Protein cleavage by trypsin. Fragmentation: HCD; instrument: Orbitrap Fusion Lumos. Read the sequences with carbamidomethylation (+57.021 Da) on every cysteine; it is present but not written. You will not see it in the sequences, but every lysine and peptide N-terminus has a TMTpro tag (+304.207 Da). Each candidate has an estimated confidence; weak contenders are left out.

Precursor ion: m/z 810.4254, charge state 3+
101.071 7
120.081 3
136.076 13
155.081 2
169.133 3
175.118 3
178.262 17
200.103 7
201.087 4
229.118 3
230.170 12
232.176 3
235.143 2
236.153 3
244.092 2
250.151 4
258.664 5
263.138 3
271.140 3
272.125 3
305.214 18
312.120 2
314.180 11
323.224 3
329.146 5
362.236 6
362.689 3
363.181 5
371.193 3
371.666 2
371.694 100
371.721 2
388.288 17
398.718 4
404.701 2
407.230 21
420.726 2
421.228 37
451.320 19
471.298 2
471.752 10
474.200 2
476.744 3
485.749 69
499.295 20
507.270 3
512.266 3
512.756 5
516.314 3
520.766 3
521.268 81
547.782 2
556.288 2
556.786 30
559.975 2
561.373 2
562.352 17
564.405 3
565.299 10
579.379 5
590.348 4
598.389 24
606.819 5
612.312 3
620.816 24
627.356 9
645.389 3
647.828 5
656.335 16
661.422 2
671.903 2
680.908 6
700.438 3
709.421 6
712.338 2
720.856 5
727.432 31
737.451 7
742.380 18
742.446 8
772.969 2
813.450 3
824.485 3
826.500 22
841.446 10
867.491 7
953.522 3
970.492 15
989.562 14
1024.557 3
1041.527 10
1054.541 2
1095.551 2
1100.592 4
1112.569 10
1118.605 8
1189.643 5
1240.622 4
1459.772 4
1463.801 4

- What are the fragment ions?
  - 598.389: y2 +KF
- 727.432: y3 +E
- 826.500: y4 +V
- 989.562: y5 +Y
- 1118.605: y6 +E
- 1189.643: y7 +A
- 1459.772: y10 +AAQ
- 362.236: b1 +G
- 499.295: b2 +H
- 250.151: b2^2
- 627.356: b3 +Q
- 314.180: b3^2
- 742.380: b4 +D
- 371.694: b4^2
- 841.446: b5 +V
- 421.228: b5^2
- 970.492: b6 +E
- 485.749: b6^2
- 1041.527: b7 +A
- 521.268: b7^2
- 1112.569: b8 +A
- 556.786: b8^2
- 1240.622: b9 +Q
- 620.816: b9^2
- 656.335: b10^2 +A
- 720.856: b11^2 +E
- 709.421: y3-H2O
- 1100.592: y6-H2O
- 362.689: b4-H2O^2
- 363.181: b4-NH3^2
- 476.744: b6-H2O^2
- 512.266: b7-H2O^2
- 512.756: b7-NH3^2
- 547.782: b8-H2O^2
- 712.338: b11-NH3^2
- 471.298: a2
- 813.450: a5
- 200.103: int. AQ
- 201.087: int. EA
- 229.118: int. VE
- 235.143: int. YV-CO
- 244.092: int. QD
- 263.138: int. YV
- 271.140: int. AAQ
- 272.125: int. EAA
- 329.146: int. QAE
- 371.193: int. VEAA
- 562.352: int. EK
- 661.422: int. VEK
- 824.485: int. YVEK
- 101.071: Imm-Q
- 120.081: Imm-F
- 136.076: Imm-Y
- 305.214: whole tag

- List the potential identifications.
  GHQDVEAAQAEYVEKF
P(correct): 0.99
Not ruled out: none close

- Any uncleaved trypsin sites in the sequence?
  The chain stayed uncut after K15, which makes 1.

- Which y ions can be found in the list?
  y2, y3, y4, y5, y6, y7 and y10.

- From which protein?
  Propionyl-CoA carboxylase beta chain, mitochondrial (Pccb, Q99MN9), residues 477 to 492.